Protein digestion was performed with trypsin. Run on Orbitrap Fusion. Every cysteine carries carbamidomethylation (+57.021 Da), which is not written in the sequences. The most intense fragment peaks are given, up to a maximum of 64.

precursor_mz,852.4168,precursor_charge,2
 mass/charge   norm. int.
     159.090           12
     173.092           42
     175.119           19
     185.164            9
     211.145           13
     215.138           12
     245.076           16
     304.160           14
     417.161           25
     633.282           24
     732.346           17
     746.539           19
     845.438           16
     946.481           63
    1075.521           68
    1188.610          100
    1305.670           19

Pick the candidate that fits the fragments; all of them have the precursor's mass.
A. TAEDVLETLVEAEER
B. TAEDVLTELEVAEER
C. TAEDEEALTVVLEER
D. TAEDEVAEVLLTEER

The answer is TAEDVLETLVEAEER, option A. Matching the b and y ions to the spectrum gives 10 for A, 8 for B, 4 for C and 4 for D.

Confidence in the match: 99%
Peak annotations: 173.092 = b2; 175.119 = y1; 215.138 = int TL; 245.076 = int ED; 304.160 = y2; 417.161 = b4; 633.282 = y5; 732.346 = y6; 845.438 = y7; 946.481 = y8; 1075.521 = y9; 1188.610 = y10